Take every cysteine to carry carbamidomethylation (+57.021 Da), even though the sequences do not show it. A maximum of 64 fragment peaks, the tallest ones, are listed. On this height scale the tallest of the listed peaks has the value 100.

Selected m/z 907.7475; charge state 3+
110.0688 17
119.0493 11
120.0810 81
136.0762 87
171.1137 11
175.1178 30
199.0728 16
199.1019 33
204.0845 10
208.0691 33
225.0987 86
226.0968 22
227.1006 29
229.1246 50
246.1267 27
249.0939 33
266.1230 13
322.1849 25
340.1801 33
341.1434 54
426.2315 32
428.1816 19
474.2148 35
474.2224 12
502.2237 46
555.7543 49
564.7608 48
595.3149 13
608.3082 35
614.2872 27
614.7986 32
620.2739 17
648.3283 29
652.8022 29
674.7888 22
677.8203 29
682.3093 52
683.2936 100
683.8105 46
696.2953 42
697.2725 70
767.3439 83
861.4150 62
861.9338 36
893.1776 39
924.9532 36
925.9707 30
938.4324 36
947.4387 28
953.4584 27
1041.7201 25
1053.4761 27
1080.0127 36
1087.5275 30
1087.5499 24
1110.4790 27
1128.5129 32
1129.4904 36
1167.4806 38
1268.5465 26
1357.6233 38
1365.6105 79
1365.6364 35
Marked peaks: 175.1178 = y1, 322.1849 = y2, 938.4324 = y7, 1053.4761 = y8, 1268.5465 = y10, 1365.6105 = y11, 683.2936 = y11^2, 266.1230 = b2, 620.2739 = b5, 767.3439 = b6, 1128.5129 = b9, 564.7608 = b9^2, 614.2872 = b10^2, 674.7888 = y11-NH3^2, 249.0939 = b2-NH3, 474.2148 = b4-NH3, 947.4387 = b8-H2O, 474.2224 = b8-H2O^2, 1110.4790 = b9-H2O, 555.7543 = b9-H2O^2, 502.2237 = int PQEF, 110.0688 = imm H, 120.0810 = imm F, 136.0762 = imm Y
Peptide candidates: {"HQPQEFPTYVEPTNDE(+14.02)ICEAFR": "tentative", "HQPQEFPTYVEPTNDEICE(+14.02)AFR": "tentative"}
The peaks do not settle the modification site.

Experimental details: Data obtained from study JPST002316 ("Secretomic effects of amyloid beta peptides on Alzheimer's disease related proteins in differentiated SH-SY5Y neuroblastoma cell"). The sample under study is from Homo sapiens. Conditions of this sample: strain: SH-SY5Y; material: culture medium (secretome); treatment: none; medium: DMEM with 10% FBS; method: nanoLC ZenoTOF 7600 DDA. Proteins were cut into peptides with trypsin.